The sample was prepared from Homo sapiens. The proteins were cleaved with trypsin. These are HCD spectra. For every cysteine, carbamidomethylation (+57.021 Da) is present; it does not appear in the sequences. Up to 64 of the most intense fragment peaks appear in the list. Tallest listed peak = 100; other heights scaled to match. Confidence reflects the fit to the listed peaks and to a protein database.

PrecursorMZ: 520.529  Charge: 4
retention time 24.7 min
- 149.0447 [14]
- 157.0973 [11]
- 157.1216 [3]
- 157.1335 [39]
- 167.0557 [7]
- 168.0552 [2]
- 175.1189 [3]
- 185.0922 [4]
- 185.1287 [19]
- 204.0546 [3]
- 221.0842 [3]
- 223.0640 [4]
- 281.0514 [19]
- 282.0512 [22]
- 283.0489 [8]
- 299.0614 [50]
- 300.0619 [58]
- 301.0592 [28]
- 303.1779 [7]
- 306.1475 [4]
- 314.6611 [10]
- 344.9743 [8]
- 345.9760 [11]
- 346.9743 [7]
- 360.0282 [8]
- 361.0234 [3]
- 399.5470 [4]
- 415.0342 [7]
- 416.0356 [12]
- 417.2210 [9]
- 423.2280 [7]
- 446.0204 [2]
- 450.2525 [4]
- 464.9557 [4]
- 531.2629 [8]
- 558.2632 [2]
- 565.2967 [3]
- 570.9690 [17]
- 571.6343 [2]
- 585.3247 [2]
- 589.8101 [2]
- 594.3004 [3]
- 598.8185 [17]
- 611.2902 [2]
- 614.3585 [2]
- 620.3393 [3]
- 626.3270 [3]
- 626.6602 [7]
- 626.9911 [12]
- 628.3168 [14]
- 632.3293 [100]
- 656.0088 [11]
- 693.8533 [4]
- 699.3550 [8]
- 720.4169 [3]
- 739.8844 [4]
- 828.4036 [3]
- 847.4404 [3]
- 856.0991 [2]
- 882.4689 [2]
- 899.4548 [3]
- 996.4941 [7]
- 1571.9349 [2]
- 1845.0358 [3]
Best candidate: LAPSPARPRHPAEAPNNGAR
Match confidence: 0.99
Mods: none
Elemental formula: C88H143N33O26
Calculated mass: 2078.0882 Da
Share of listed intensity explained: 43%
Bonds covered: 12 of 19
Organism: Homo sapiens
Fragment assignments: int PS-CO (157.0973), a2 (157.1335), y1 (175.1189), int PS (185.0922), b2 (185.1287), y3 (303.1779), y6-NH3++ (306.1475), y6++ (314.6611), y4 (417.2210), y5 (531.2629), y16+++ (570.9690), y6-NH3 (611.2902), y6 (628.3168), y18+++ (632.3293), y19+++ (656.0088), y13++ (693.8533), y7 (699.3550), y8 (828.4036), y16-NH3++ (847.4404), y10 (996.4941)